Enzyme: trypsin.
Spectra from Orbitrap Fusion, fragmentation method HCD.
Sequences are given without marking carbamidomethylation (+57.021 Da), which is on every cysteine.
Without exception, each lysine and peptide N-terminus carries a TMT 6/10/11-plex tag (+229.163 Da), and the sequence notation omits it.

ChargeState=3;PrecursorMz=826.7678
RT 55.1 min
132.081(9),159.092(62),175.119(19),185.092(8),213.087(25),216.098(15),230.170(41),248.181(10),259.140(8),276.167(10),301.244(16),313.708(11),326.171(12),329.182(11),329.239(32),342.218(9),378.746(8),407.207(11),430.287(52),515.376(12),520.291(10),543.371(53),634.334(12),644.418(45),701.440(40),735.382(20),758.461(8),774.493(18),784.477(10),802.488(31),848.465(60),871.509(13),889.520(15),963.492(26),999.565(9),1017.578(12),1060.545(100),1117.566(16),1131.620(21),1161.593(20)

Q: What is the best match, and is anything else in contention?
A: VTITGTSQNWTPDLTNLMTR (prob. 99%)

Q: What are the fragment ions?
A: 175.12 = y1, 276.17 = y2, 407.21 = y3, 520.29 = y4, 634.33 = y5, 735.38 = y6, 848.47 = y7, 963.49 = y8, 1060.55 = y9, 1161.59 = y10, 329.24 = b1, 430.29 = b2, 543.37 = b3, 644.42 = b4, 701.44 = b5, 802.49 = b6, 889.52 = b7, 1017.58 = b8, 1131.62 = b9, 259.14 = y2-NH3, 784.48 = b6-H2O, 871.51 = b7-H2O, 999.57 = b8-H2O, 301.24 = a1, 515.38 = a3, 774.49 = a6, 185.09 = PD-CO internal, 213.09 = PD internal, 216.10 = SQ internal, 326.17 = PDL internal, 329.18 = LTN internal, 159.09 = imm W, 230.17 = intact tag

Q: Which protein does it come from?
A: Olfactory marker protein (Omp, P08523), residues 78 to 97.

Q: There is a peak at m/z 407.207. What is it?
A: The ion at m/z 407.207 is y3, corresponding to the last 3 residues (MTR), charge 1+.

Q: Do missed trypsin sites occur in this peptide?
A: No, none.

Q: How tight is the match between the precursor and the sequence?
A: Theoretical m/z 826.7668; mass error +1.2 ppm.